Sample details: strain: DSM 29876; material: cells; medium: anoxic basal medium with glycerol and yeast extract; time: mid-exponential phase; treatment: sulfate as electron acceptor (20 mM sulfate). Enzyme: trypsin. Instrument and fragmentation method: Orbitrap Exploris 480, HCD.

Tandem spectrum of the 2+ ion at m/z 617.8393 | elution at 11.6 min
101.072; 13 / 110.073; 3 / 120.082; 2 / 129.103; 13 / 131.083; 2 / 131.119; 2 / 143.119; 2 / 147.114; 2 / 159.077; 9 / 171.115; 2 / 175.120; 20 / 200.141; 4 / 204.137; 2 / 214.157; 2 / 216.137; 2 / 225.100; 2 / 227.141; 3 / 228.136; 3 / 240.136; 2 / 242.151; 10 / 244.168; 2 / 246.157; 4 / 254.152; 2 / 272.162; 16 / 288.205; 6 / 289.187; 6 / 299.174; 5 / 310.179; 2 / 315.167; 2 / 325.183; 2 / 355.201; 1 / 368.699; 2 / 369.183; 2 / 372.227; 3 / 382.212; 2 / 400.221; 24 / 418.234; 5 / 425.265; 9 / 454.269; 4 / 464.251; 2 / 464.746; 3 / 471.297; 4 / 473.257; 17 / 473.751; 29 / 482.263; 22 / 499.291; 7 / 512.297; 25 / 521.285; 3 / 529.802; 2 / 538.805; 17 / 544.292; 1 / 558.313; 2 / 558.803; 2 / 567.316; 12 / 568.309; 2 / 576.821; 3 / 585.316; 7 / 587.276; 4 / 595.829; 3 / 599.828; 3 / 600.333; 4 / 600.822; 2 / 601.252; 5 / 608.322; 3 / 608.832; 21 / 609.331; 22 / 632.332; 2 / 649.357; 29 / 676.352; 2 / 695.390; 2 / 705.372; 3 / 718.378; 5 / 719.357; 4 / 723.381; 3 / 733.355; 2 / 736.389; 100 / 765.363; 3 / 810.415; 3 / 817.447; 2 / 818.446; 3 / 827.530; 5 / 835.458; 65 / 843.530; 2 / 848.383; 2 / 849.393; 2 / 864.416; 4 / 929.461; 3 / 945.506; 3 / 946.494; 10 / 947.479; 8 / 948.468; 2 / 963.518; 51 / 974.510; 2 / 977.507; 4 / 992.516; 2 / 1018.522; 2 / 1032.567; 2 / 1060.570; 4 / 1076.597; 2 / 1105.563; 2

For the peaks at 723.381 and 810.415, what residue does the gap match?
Observed difference: 87.034. Matching residue: serine (S). Residue mass: 87.032.

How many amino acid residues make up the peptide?
The peptide has 11 residues.

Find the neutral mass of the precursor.
Multiplying (m/z − 1.00728) by 2 gives a neutral mass of 1233.664 Da.

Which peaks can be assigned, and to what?
175.120: y1, 288.205: y2, 425.265: y3, 512.297: y4, 649.357: y5, 325.183: y5++, 736.389: y6, 368.699: y6++, 835.458: y7, 418.234: y7++, 963.518: y8, 482.263: y8++, 1076.597: y9, 538.805: y9++, 567.316: y10++, 159.077: b2, 272.162: b3, 400.221: b4, 499.291: b5, 723.381: b7, 810.415: b8, 947.479: b9, 1060.570: b10, 632.332: y5-NH3, 718.378: y6-H2O, 719.357: y6-NH3, 817.447: y7-H2O, 945.506: y8-H2O, 946.494: y8-NH3, 473.257: y8-H2O++, 473.751: y8-NH3++, 529.802: y9-H2O++, 558.313: y10-H2O++, 558.803: y10-NH3++, 254.152: b3-H2O, 382.212: b4-H2O, 568.309: b6-H2O, 705.372: b7-H2O, 929.461: b9-H2O, 131.083: a2, 244.168: a3, 372.227: a4, 471.297: a5, 695.390: a7, 1032.567: a10, 608.832: precursor-H2O++, 609.331: precursor-NH3++, 143.119: internal-GI-CO, 171.115: internal-GI, 200.141: internal-QV-CO, 214.157: internal-IQ-CO, 225.100: internal-SH, 228.136: internal-QV, 242.151: internal-IQ, 299.174: internal-GIQ, 315.167: internal-QVS, 101.072: immonium Q, 110.073: immonium H

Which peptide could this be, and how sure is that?
TGIQVSHSHIR
Confidence: very strong
Not ruled out: none found

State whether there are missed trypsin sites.
Zero.

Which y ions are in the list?
y1, y2, y3, y4, y5, y6, y7, y8, y9 and y10.

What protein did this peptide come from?
Large ribosomal subunit protein bL28 (rpmB, A0A8S0Y022), residues 14 to 24.

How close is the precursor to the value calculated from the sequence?
Calculation gives m/z 617.8362, hence an error of +5.0 ppm.